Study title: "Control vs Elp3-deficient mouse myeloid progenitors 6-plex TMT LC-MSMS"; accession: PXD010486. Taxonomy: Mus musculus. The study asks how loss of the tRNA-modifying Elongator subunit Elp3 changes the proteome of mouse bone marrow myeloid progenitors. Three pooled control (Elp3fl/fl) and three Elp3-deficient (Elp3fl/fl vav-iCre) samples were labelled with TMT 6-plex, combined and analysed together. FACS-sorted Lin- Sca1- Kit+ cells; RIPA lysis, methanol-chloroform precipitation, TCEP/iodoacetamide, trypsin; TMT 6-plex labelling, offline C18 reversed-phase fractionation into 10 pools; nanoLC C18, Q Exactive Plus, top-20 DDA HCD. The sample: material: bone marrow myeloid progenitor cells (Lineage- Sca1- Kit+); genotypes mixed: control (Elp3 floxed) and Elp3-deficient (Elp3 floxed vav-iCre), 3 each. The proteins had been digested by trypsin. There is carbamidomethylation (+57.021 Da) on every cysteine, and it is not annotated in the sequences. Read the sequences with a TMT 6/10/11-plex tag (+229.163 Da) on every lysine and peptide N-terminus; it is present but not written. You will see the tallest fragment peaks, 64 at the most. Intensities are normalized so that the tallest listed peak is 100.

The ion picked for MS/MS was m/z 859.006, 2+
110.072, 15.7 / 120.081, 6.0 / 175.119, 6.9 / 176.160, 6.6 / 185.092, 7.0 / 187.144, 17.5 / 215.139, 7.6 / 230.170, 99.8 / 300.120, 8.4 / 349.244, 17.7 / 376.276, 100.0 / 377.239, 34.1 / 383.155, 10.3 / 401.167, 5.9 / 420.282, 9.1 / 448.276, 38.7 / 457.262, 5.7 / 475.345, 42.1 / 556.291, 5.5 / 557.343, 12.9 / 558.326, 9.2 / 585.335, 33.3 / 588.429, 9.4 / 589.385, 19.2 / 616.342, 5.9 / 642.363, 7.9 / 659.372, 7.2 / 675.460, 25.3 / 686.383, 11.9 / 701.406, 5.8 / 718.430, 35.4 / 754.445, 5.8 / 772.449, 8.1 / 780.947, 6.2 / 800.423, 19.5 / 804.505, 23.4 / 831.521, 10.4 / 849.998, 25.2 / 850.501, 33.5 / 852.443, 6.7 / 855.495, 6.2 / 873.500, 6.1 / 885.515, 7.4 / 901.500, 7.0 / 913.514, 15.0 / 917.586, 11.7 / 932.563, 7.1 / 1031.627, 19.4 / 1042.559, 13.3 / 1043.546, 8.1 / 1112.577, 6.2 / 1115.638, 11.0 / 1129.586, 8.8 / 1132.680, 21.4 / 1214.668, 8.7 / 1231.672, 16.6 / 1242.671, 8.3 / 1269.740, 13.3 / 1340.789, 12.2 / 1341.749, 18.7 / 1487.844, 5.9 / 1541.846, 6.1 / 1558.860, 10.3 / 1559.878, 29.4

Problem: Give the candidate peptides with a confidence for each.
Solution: FAHTNIESLVK, 0.99

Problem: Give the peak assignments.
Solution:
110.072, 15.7 immonium H / 120.081, 6.0 immonium F / 175.119, 6.9 n/a / 176.160, 6.6 n/a / 185.092, 7.0 n/a / 187.144, 17.5 n/a / 215.139, 7.6 n/a / 230.170, 99.8 tag ion / 300.120, 8.4 n/a / 349.244, 17.7 a1 / 376.276, 100.0 y1 / 377.239, 34.1 b1 / 383.155, 10.3 n/a / 401.167, 5.9 n/a / 420.282, 9.1 a2 / 448.276, 38.7 b2 / 457.262, 5.7 b6²⁺ / 475.345, 42.1 y2 / 556.291, 5.5 b8-H2O²⁺ / 557.343, 12.9 a3 / 558.326, 9.2 y8-NH3²⁺ / 585.335, 33.3 b3 / 588.429, 9.4 y3 / 589.385, 19.2 n/a / 616.342, 5.9 n/a / 642.363, 7.9 n/a / 659.372, 7.2 n/a / 675.460, 25.3 y4 / 686.383, 11.9 b4 / 701.406, 5.8 n/a / 718.430, 35.4 n/a / 754.445, 5.8 n/a / 772.449, 8.1 n/a / 780.947, 6.2 n/a / 800.423, 19.5 b5 / 804.505, 23.4 y5 / 831.521, 10.4 n/a / 849.998, 25.2 prec-H2O²⁺ / 850.501, 33.5 prec-NH3²⁺ / 852.443, 6.7 n/a / 855.495, 6.2 n/a / 873.500, 6.1 n/a / 885.515, 7.4 a6 / 901.500, 7.0 n/a / 913.514, 15.0 b6 / 917.586, 11.7 y6 / 932.563, 7.1 n/a / 1031.627, 19.4 y7 / 1042.559, 13.3 b7 / 1043.546, 8.1 n/a / 1112.577, 6.2 n/a / 1115.638, 11.0 n/a / 1129.586, 8.8 b8 / 1132.680, 21.4 y8 / 1214.668, 8.7 a9 / 1231.672, 16.6 n/a / 1242.671, 8.3 b9 / 1269.740, 13.3 y9 / 1340.789, 12.2 y10 / 1341.749, 18.7 b10 / 1487.844, 5.9 n/a / 1541.846, 6.1 n/a / 1558.860, 10.3 n/a / 1559.878, 29.4 n/a

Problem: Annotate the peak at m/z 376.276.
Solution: The annotation at m/z 376.276 is y1, which stands for the last residue (K), charge 1+.

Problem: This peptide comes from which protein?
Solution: Protein disulfide-isomerase A3 (Pdia3, P27773), residues 184 to 194.

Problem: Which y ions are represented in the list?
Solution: y1, y2, y3, y4, y5, y6, y7, y8, y9 and y10.

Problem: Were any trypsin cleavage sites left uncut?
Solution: No site was missed.